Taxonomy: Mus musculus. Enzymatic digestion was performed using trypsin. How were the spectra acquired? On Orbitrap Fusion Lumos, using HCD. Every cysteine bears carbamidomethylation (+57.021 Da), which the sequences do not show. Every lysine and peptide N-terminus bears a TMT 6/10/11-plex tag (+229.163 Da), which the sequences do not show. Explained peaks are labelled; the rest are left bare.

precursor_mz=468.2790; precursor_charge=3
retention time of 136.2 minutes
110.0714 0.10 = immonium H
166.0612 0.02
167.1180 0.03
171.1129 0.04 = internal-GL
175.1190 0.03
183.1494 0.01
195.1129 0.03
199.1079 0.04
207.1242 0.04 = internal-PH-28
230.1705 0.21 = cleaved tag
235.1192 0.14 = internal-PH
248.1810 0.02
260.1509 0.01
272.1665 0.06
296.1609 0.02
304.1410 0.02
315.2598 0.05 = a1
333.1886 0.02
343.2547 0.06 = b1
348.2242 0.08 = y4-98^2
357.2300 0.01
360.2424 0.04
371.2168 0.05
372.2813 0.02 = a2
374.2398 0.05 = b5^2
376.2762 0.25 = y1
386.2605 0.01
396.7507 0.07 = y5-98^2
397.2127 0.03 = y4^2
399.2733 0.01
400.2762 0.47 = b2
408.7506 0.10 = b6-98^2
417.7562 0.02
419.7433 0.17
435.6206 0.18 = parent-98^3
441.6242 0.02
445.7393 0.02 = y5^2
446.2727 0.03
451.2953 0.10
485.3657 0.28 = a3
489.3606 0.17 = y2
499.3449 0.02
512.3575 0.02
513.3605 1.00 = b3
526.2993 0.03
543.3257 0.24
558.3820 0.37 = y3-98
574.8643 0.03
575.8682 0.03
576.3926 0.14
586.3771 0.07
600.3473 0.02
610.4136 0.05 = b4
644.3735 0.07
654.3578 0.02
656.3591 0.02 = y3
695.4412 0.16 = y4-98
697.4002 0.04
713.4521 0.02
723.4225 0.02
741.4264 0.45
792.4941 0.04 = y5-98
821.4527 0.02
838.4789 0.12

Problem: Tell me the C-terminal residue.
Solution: Lysine [K].

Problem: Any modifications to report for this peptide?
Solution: Reportable modification: yes; phosphorylation on S6.

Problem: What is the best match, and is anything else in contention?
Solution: {"IGLPHS[Phospho]IK": "very high"}

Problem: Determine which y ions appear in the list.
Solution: y1, y2, y3, y4 and y5.

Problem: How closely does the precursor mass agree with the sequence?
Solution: Error in ppm: +0.1 (calculated m/z 468.2790).

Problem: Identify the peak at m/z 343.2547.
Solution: That peak, m/z 343.2547, is b1: the first residue (I), charge 1+.